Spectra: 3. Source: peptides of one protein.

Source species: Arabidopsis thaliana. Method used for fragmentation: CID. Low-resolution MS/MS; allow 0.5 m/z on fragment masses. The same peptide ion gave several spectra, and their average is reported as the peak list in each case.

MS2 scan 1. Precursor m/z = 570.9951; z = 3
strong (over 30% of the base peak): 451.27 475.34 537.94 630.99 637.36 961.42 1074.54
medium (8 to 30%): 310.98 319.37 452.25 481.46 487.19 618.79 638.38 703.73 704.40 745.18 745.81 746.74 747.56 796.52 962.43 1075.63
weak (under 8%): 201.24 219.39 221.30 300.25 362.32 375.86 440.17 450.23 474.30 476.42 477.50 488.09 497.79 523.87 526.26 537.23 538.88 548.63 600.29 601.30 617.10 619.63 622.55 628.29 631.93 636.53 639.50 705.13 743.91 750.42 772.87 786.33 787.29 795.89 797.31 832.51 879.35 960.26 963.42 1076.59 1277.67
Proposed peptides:
  [+304.2054]-GIPMEELWK[+304.2054] (confidence 99%)
Peak annotations:
y2(2+) 319.37
b1 362.32
y3(2+) 375.86
y4(2+) 440.17
y1 451.27
y1 13C 452.25
b2 475.34
b2 13C 476.42
b6(2+) 481.46
b7(2+) 537.94
y7(2+) 618.79
b8(2+) 630.99
y2 637.36
y2 13C 638.38
y3 750.42
b5 832.51
b6 961.42
b6 13C 962.43
b7 1074.54
b7 13C 1075.63

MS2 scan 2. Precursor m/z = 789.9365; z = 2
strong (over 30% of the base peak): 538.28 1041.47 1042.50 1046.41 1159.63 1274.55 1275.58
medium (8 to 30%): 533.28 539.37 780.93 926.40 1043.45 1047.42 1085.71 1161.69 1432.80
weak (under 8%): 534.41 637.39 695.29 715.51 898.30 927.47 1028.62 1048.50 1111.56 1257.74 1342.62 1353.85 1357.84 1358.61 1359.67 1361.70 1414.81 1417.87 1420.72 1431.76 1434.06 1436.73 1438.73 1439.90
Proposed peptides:
  [+304.2054]-DIYVMDSK[+304.2054] (confidence 90%)
Peak annotations:
b2 533.28
b2 13C 534.41
y2 538.28
y2 13C 539.37
precursor-H2O(2+) 780.93
b5 926.40
b5 13C 927.47
y6-H2O 1028.62
b6 1041.47
b6 13C 1042.50
y6 1046.41
y6 13C 1047.42
y7 1159.63

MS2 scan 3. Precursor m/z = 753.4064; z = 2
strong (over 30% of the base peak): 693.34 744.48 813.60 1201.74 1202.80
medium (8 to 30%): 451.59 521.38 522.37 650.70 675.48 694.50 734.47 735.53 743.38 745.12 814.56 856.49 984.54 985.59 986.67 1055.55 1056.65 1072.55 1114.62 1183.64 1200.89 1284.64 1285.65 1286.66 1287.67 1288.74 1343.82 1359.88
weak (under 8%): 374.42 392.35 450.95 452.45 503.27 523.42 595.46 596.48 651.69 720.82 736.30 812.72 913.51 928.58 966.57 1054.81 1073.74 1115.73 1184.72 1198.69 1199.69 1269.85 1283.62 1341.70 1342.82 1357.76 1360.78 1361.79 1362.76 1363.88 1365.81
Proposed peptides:
  [+304.2054]-SEGDYGAAK[+304.2054] (confidence 99%)
Peak annotations:
b1 392.35
y1 451.59
y1 13C 452.45
b2-H2O 503.27
b2 521.38
b4-H2O 675.48
b4 693.34
b4 13C 694.50
precursor-H2O(2+) 744.48
y5 813.60
y5 13C 814.56
b5 856.49
b6 913.51
y6 928.58
b7-H2O 966.57
b7 984.54
y7 985.59
y7 13C 986.67
b8 1055.55
b8 13C 1056.65
y8 1114.62
y8 13C 1115.73

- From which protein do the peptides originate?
  Small ribosomal subunit protein uS5c (rps5, P93014).

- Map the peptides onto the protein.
  DIYVMDSK (120-127), SEGDYGAAK (222-230), GIPMEELWK (295-303).

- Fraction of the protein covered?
  Out of 303 residues, 26; that is 9%.